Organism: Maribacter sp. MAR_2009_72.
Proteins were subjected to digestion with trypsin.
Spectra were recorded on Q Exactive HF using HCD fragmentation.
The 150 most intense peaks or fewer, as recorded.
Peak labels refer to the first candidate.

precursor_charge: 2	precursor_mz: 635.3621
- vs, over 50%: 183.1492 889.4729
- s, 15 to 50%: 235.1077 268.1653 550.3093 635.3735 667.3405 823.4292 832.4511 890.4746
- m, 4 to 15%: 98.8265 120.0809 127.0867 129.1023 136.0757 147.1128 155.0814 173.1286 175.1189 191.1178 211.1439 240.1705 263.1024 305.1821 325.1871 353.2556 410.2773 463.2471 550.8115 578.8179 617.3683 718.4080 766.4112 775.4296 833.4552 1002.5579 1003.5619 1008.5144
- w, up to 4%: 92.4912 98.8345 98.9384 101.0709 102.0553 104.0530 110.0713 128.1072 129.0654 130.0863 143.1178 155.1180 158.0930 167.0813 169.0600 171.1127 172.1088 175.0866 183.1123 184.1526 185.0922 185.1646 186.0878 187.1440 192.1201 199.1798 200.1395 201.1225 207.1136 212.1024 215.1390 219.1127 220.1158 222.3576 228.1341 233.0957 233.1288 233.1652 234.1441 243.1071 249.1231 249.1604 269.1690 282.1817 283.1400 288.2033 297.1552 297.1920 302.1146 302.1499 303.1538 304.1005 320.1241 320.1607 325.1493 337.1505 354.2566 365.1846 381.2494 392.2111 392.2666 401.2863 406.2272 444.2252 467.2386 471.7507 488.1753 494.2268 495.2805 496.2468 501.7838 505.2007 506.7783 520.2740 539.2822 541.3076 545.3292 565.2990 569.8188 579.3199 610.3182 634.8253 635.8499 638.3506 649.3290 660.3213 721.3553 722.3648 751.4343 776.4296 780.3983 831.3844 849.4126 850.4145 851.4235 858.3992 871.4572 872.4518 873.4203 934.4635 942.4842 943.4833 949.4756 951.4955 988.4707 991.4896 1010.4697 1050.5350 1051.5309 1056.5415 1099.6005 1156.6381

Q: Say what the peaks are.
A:
ion	m/z
E immonium	102.0553
a2	143.1178
y1-NH3	158.0930
b2	171.1127
y1	175.1189
IGG internal	228.1341
a3	240.1705
b3	268.1653
b3 isotope	269.1690
y2	288.2033
GPIG internal	325.1871
a4	353.2556
a4 isotope	354.2566
b4	381.2494
y3	401.2863
y10++	501.7838
y11-H2O++	541.3076
y11++	550.3093
y11++ isotope	550.8115
y12-H2O++	569.8188
y12++	578.8179
y12++ isotope	579.3199
y6	718.4080
y7	775.4296
y7 isotope	776.4296
y8	832.4511
y8 isotope	833.4552
y9-H2O	871.4572
y9	889.4729
y9 isotope	890.4746
y10	1002.5579
y10 isotope	1003.5619
y11	1099.6005
y12	1156.6381

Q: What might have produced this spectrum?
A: LGPIGGGTSEILR
Probability correct: 99%
Probably co-isolated: DFGQGVGFGTSAK (2+, m/z 635.81): y1 147.1128, b2 263.1024, y3 305.1821, b3 320.1241, y4 406.2272, y5 463.2471, b5 505.2007, y6 610.3182, y7 667.3405, y8 766.4112, y9 823.4292, y10 951.4955, y11 1008.5144